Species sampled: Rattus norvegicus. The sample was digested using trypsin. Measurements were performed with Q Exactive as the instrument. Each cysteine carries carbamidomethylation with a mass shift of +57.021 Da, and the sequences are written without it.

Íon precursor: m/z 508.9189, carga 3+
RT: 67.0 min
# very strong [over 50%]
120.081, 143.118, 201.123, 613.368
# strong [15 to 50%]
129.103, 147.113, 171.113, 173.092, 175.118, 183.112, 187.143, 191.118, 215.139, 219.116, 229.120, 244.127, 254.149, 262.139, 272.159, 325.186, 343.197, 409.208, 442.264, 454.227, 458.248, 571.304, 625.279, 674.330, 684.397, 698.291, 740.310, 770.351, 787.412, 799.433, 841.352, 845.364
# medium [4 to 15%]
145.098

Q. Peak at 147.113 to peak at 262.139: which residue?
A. The gap amounts to 115.026; the matching residue is aspartate (D) at residue mass 115.027.

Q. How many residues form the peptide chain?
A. 13 amino acid residues.

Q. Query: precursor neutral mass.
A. Applying (m/z − 1.00728) × 3 yields 1523.735 Da.

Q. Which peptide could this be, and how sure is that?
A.
1. KDVVELTDDTFDK, probability 99%

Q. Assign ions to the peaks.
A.
  120.081 imm. F
  129.103 y1-H2O
  147.113 y1
  244.127 b2
  262.139 y2
  325.186 b3-H2O
  343.197 b3
  409.208 y3
  442.264 b4
  571.304 b5
  625.279 y5
  684.397 b6
  740.310 y6
  841.352 y7

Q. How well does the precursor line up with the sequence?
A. Computed m/z 508.9191, giving -0.4 ppm error.